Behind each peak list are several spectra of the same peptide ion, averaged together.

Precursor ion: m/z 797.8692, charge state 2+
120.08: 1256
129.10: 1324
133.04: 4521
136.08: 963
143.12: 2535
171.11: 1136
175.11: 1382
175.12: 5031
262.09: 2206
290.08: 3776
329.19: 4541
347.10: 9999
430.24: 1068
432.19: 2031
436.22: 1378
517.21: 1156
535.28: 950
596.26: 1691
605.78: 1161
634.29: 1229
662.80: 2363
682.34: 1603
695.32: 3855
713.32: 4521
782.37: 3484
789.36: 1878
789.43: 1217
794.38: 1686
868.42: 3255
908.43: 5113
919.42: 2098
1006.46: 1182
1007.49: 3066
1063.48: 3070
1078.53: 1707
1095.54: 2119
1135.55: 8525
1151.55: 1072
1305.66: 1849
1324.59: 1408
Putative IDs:
#1 C(cam)EGIGAVNVC(cam)VSSSR (confidence 0.99)
PTMs: carbamidomethylation on C1 and carbamidomethylation on C10 | Molecular formula: C62H107N21O24S2 | Matched intensity: 58% | Source protein: Keratin, type II cuticular Hb1 (KRT81, Q14533) | Taxon: Homo sapiens
Annotated peaks:
mz,ion
175.12,y1
436.22,y4
535.28,y5
695.32,y6
794.38,y7
908.43,y8
1007.49,y9
1078.53,y10
1135.55,y11
1305.66,y13
290.08,b2
347.10,b3
517.21,b5
133.04,a1
262.09,a2
789.36,parent-NH3++
143.12,GI-CO internal
171.11,GI internal

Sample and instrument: The analysed material came from Homo sapiens. Fragment ions were generated by HCD.